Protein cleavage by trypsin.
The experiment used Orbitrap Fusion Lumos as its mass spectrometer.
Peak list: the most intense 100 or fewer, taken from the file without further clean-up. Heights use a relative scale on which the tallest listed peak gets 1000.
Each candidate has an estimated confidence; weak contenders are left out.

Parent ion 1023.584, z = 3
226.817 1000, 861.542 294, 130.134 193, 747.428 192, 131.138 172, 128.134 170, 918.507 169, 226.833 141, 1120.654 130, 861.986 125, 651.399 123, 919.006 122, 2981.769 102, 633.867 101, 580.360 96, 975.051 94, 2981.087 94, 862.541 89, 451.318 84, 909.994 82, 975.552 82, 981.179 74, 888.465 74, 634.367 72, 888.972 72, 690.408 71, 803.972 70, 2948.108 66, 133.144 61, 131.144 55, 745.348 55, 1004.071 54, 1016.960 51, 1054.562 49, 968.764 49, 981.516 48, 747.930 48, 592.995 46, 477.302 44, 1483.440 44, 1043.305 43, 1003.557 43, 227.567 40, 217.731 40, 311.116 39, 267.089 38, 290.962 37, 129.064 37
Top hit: (+304.21)-TK(+304.21)DGQQLNLDNIGTTPLAEK(+304.21), 0.99
Mods: a TMTpro tag on the N-terminus, a TMTpro tag on K2 and a TMTpro tag on K20
Calculated mass: 3067.7335 Da
Measured neutral mass: 3067.730 Da
Labelled peaks: 451.318 y1, 580.360 y2, 651.399 y3, 861.542 y5, 1120.654 y8, 477.302 b3(2+), 633.867 b6(2+), 690.408 b7(2+), 747.428 b8(2+), 803.972 b9(2+), 918.507 b11(2+), 975.051 b12(2+), 1003.557 b13(2+), 909.994 b11-NH3(2+), 128.134 reporter ion, 130.134 reporter ion, 131.138 reporter ion, 131.144 reporter ion, 133.144 reporter ion, 634.367 b6(2+) M+1, 747.930 b8(2+) M+1, 862.541 y5 M+1, 919.006 b11(2+) M+1, 975.552 b12(2+) M+1